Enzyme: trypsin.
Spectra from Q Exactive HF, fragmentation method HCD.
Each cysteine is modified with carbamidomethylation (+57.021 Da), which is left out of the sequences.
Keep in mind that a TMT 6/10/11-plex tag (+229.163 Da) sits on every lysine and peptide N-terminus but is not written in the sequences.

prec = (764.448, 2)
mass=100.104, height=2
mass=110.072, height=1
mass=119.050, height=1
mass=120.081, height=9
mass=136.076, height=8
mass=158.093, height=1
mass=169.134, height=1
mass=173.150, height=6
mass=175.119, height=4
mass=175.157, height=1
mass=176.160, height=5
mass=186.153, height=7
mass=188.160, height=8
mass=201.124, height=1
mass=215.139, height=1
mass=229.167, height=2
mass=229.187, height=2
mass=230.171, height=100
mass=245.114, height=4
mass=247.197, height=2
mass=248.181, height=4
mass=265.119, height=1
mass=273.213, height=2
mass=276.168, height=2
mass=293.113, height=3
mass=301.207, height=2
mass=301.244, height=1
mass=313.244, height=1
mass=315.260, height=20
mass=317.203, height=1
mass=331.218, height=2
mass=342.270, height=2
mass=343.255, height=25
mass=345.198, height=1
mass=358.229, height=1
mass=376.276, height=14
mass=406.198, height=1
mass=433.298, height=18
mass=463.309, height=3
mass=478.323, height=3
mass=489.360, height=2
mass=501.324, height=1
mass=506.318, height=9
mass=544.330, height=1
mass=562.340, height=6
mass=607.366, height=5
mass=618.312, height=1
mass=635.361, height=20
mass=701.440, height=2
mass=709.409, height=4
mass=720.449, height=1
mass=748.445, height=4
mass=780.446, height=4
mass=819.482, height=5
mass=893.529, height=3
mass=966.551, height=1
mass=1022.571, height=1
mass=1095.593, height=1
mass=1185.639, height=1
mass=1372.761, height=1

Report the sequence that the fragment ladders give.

For precursor m/z 764.448 and charge 2+: neutral mass 1526.881 Da.

For the y series, read from the C-terminus and start from water plus a proton (19.018):
y1 376.276: +357.258 = K(+229.16)
y2 433.298: +57.022 = G
y3 562.340: +129.042 = E
y4 709.409: +147.069 = F
y5 780.446: +71.037 = A
y6 893.529: +113.083 = L/I
y7 1022.571: +129.042 = E
y8 1185.639: +163.068 = Y
Subtracting the last y ion from MH+: 342.25 = L/I with the terminal +229.16

The b ions, taken from the N-terminus, build up from a proton (1.007):
b1 343.255: +342.248 = L/I with the terminal +229.16
b2 506.318: +163.063 = Y
b3 635.361: +129.043 = E
b4 748.445: +113.084 = L/I
b5 819.482: +71.037 = A
b6 966.551: +147.069 = F
b7 1095.593: +129.042 = E
From the last b ion to the whole peptide (MH+ - H2O): 414.29 = a gap, perhaps G + K(+229.16)

The match is IYEIAFEGK (calculated mass 1526.875 Da). The steps do not tell L from I, so the letters chosen there are not shown by the ladders.

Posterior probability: 0.99
Labelled peaks: {"120.081": "Imm-F", "136.076": "Imm-Y", "230.171": "tag ion", "265.119": "int(YE-CO)", "293.113": "int(YE)", "315.260": "a1", "343.255": "b1", "376.276": "y1", "406.198": "int(YEI)", "433.298": "y2", "478.323": "a2", "506.318": "b2", "544.330": "y3-H2O", "562.340": "y3", "607.366": "a3", "635.361": "b3", "709.409": "y4", "720.449": "a4", "748.445": "b4", "780.446": "y5", "819.482": "b5", "893.529": "y6", "966.551": "b6", "1022.571": "y7", "1095.593": "b7", "1185.639": "y8"}